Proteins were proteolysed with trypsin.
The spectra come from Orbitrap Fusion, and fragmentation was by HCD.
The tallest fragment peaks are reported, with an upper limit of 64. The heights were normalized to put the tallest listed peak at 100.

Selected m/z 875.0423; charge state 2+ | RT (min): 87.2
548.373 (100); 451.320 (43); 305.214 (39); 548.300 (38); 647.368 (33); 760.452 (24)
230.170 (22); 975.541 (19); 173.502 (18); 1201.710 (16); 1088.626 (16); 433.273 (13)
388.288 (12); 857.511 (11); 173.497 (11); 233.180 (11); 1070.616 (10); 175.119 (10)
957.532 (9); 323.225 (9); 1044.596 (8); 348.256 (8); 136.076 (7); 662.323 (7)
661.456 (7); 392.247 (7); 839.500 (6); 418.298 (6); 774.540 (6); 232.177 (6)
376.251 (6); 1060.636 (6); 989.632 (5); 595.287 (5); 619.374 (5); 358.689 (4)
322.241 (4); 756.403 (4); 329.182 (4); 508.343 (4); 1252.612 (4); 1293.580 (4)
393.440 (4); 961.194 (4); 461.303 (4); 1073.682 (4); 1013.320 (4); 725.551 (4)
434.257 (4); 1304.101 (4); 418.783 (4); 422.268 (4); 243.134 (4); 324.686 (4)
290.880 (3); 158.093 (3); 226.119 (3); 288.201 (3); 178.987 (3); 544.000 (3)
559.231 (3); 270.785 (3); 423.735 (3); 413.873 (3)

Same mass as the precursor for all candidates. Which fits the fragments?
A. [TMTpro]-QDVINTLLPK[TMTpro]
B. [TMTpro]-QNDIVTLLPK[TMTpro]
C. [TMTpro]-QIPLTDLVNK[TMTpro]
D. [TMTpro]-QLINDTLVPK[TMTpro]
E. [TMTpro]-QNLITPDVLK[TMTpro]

Option: A; peptide: [TMTpro]-QDVINTLLPK[TMTpro].

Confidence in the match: very high, 99%
Assignments: 305.214 intact tag, 329.182 int. INT, 433.273 b1, 451.320 y1, 548.300 b2, 548.373 y2, 619.374 a3, 647.368 b3, 661.456 y3, 760.452 b4, 774.540 y4, 957.532 b6-H2O, 975.541 b6, 989.632 y6, 1060.636 a7, 1070.616 b7-H2O, 1088.626 b7, 1201.710 b8